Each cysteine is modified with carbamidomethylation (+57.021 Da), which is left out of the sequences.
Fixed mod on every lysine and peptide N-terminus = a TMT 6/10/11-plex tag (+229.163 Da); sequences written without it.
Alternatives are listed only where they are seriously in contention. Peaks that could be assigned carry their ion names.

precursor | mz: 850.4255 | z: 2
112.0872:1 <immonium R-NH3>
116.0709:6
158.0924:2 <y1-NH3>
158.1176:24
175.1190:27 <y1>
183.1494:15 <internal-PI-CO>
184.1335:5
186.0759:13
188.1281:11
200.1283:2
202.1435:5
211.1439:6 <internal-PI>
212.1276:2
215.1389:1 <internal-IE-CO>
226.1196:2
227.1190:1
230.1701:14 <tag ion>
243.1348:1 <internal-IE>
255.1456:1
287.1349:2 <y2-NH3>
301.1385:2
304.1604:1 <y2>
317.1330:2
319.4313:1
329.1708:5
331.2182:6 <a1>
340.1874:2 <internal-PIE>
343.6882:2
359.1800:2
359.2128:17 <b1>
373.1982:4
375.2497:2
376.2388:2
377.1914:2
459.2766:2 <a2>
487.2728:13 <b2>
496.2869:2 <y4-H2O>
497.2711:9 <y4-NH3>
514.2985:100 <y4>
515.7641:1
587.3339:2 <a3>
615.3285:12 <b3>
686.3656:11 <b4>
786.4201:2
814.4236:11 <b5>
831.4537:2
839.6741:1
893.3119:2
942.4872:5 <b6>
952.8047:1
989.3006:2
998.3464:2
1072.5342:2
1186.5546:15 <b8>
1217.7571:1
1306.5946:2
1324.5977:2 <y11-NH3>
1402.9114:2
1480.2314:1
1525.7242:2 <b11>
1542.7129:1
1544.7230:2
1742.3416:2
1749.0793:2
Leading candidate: EQQAQQEDPIER (prob. 0.99)
PTMs: only the fixed ones
Share of listed intensity explained: 70%
Bond coverage: 9 of 11
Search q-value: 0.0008
Protein: Rab GTPase-activating protein 1 (Rabgap1, A2AWA9)
Location: 821-832
Observed mass: 1698.836 Da
Residues whose order the peaks leave open: E7-D8, P9-I10

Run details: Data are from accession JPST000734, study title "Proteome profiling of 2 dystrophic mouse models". Sample organism: Mus musculus. Experimental condition: strain: C57BL/6 background; material: tibialis anterior muscle; health: mixed: healthy and Duchenne muscular dystrophy models; time: 80 weeks of age; multiplexed genotypes: wild type, mdx, mdx52 (3 mice each); fraction: IEF fraction 16. Proteins were cut into peptides with trypsin. Run on Q Exactive, fragmented with HCD.